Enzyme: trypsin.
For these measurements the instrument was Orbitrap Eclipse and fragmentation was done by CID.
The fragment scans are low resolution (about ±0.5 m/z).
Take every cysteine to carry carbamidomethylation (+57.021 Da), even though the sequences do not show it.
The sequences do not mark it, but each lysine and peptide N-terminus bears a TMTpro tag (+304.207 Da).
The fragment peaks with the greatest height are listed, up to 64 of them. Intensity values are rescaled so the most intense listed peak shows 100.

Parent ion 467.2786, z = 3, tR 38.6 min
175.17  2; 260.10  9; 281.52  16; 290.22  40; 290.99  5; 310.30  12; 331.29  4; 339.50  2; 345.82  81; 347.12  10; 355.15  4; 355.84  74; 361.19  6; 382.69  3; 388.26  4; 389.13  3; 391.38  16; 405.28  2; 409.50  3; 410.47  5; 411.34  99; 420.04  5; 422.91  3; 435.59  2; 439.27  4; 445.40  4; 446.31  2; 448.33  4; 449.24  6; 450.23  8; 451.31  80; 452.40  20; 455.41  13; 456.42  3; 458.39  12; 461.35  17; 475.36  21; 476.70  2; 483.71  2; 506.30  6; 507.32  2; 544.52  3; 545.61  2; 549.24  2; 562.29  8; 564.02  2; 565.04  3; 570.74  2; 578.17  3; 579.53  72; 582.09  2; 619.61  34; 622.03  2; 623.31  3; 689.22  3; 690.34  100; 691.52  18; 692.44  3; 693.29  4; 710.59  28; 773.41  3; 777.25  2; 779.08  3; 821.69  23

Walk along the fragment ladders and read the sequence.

The precursor appears at m/z 467.2786 with charge 3+; its neutral mass is 1398.814 Da.

y ladder from the C-terminus, baseline water + proton = 19.018:
y1 451.31: +432.29 = K(+304.21)
y2 579.53: +128.22 = Q
y3 710.59: +131.06 = M
What is left from the last y ion to MH+: 689.23 = an open gap

b ions, from the N-terminus, starting at a proton (1.007):
b2 506.30: +505.29 = maybe N + S, after taking off the terminal +304.21; order not shown
b3 619.61: +113.31 = L/I
b4 690.34: +70.73 = A
b5 821.69: +131.35 = M
Subtract the last b ion from the whole peptide (MH+, less water): 560.12 = maybe K(+304.21) + Q; order not shown

Together the steps give <gap 505.29>LAMQK, with each open stretch written as its mass. Leu and Ile weigh the same, so both are written L.

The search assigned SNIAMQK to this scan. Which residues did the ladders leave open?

- (+304.21)-SN: calculated 505.282, observed 505.29
Its calculated mass is 1398.815 Da, and the precursor gives 1398.814.

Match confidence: 95%
Peak identities: {"690.34": "b(4)+", "411.34": "b(5)++", "345.82": "b(4)++", "451.31": "y(1)+", "355.84": "y(3)++", "579.53": "y(2)+", "290.22": "y(2)++", "619.61": "b(3)+", "710.59": "y(3)+", "821.69": "b(5)+", "475.36": "b(6)++", "452.40": "y(1)+ isotope", "691.52": "b(4)+ isotope", "391.38": "y(4)++", "310.30": "b(3)++", "506.30": "b(2)+", "507.32": "b(2)+ isotope"}